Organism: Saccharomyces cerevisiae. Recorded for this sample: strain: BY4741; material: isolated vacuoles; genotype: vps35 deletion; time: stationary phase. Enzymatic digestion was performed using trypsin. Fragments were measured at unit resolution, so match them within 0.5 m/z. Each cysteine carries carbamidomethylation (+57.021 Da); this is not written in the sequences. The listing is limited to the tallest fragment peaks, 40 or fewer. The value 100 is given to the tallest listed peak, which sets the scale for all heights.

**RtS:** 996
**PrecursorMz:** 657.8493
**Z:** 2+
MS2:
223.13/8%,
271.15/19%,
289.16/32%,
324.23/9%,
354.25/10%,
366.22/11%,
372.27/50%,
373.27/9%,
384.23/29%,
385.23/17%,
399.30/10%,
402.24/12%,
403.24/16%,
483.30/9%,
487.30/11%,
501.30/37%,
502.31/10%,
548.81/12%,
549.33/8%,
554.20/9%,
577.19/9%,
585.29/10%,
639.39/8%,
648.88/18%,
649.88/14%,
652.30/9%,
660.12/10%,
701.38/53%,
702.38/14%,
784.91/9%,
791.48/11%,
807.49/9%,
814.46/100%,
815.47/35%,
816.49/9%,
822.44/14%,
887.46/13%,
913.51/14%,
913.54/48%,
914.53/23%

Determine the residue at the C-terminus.
K = lysine.

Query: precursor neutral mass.
The neutral mass is 1313.684 Da, from (m/z − 1.00728) × 2.

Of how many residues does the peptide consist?
13 residues long.

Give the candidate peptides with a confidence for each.
SNSLVIDVDPAGK
Estimated confidence: 0.99

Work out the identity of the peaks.
372.27	y4
487.30	y5
701.38	y7
814.46	y8
913.54	y9
289.16	b3
402.24	b4
501.30	b5
354.25	y4-H2O
271.15	b3-H2O
384.23	b4-H2O
483.30	b5-H2O
648.88	parent-H2O++
373.27	y4 13C
502.31	b5 13C
702.38	y7 13C
815.47	y8 13C
914.53	y9 13C